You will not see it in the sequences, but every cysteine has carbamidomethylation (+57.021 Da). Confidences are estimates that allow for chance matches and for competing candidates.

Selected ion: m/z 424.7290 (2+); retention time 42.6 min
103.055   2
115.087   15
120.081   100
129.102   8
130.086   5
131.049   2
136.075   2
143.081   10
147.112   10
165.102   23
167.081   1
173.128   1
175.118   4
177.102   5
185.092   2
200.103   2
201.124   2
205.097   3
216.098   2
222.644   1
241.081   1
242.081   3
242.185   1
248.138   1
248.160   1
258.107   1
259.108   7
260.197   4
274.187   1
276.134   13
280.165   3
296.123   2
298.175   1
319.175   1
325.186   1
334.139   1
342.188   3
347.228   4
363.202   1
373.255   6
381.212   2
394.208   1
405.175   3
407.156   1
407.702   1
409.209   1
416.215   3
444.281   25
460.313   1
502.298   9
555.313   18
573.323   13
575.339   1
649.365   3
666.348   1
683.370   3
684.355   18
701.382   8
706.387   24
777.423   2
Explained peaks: 120.081 imm. F, 444.281 y4, 684.355 y6-NH3, 555.313 y5-H2O, 573.323 y5, 276.134 b2, 147.112 y1, 701.382 y6, 129.102 y1-H2O, 259.108 b2-NH3, 130.086 y1-NH3, 347.228 y3, 260.197 y2, 342.188 y6-H2O++, 405.175 b3, 280.165 int PSL-H2O, 683.370 y6-H2O, 416.215 p-NH3++, 185.092 int PS, 201.124 int SL, 298.175 int PSL, 167.081 int PS-H2O, 248.138 a2, 173.128 int SL-CO, 258.107 int QE, 242.185 y2-H2O, 222.644 y4++
Proposed sequence: FQEPSLK
Estimated probability: 99%
Could also be: none in contention
Bonds covered: 6 of 6
Precursor neutral mass: 847.443 Da
Order taken from the database: none

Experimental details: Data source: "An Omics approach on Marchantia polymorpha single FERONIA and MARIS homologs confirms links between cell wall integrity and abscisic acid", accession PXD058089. Sample source (organism): Marchantia polymorpha. The sample: run type: fraction series; material: thallus with rhizoids; pooled conditions: Tak-1, Tak-2, Mpfer-1, Mpmri-1; extract: strong cation exchange fractionation; fraction: SCX fraction 5. The proteins had been digested by trypsin. Mass spectrometer: Q Exactive Plus. Fragmentation method: HCD.